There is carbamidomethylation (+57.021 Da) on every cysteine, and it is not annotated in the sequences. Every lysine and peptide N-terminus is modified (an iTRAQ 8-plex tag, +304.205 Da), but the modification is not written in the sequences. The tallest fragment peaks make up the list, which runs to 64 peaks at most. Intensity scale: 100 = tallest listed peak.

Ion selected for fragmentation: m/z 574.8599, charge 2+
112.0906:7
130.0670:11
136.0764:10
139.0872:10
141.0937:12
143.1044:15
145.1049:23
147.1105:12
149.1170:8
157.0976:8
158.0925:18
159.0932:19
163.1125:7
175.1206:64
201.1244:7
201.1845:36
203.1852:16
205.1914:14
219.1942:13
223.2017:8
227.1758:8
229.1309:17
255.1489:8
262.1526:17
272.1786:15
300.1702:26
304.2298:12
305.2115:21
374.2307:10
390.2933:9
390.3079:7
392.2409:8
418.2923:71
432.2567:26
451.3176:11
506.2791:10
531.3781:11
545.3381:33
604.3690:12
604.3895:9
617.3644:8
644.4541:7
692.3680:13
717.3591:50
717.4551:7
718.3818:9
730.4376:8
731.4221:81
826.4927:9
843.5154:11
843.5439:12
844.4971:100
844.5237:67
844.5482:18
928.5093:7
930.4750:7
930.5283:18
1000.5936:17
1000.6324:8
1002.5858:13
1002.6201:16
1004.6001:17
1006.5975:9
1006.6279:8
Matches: {"LWISVAR": "90%"}
Error: +2.8 ppm; Bond coverage: 4 of 6; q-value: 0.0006; Taxon: Felis catus; Measured neutral mass: 1147.705 Da
Fragment assignments: 731.4221: y6, 418.2923: b1, 175.1206: y1, 545.3381: y5, 432.2567: y4, 305.2115: tag ion, 159.0932: Imm-W, 158.0925: y1-NH3, 229.1309: y2-NH3, 604.3690: b2, 717.4551: b3, 390.3079: a1

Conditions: This one is from Felis catus. Recorded for this sample: time: 7 days post-infection. Proteins were subjected to digestion with trypsin. The data come from TripleTOF 5600.